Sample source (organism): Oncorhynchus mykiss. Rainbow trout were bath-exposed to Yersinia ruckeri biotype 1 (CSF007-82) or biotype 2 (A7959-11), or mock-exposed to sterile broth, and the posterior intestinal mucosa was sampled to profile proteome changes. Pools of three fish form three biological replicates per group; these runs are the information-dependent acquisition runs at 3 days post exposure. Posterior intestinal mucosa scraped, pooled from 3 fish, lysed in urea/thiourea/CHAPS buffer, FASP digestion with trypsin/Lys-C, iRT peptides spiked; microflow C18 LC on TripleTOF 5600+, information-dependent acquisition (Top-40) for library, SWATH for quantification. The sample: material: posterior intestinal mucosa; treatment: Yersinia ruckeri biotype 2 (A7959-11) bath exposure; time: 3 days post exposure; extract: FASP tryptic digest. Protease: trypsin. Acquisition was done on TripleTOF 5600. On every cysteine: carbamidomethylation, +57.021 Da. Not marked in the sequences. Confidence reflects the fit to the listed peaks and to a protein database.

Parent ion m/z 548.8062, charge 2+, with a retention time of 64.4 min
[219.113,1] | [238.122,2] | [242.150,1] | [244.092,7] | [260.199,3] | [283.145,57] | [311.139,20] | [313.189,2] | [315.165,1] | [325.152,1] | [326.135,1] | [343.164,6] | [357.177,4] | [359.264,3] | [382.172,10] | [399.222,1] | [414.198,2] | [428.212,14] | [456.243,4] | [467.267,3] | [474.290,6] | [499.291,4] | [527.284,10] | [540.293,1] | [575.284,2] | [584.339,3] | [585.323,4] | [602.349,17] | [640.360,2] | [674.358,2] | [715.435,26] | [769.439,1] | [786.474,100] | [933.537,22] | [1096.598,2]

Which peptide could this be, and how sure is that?
YFAIQDVIK
Conf.: 99%

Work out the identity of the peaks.
internal FA (219.113), internal IQ (242.150), internal QD (244.092), y2 (260.199), a2 (283.145), b2 (311.139), internal IQD (357.177), y3 (359.264), b3 (382.172), internal AIQD (428.212), internal IQDV (456.243), y8²⁺ (467.267), y4 (474.290), precursor-NH3²⁺ (540.293), y5-H2O (584.339), y5-NH3 (585.323), y5 (602.349), y6 (715.435), y7-NH3 (769.439), y7 (786.474), y8 (933.537), precursor (1096.598)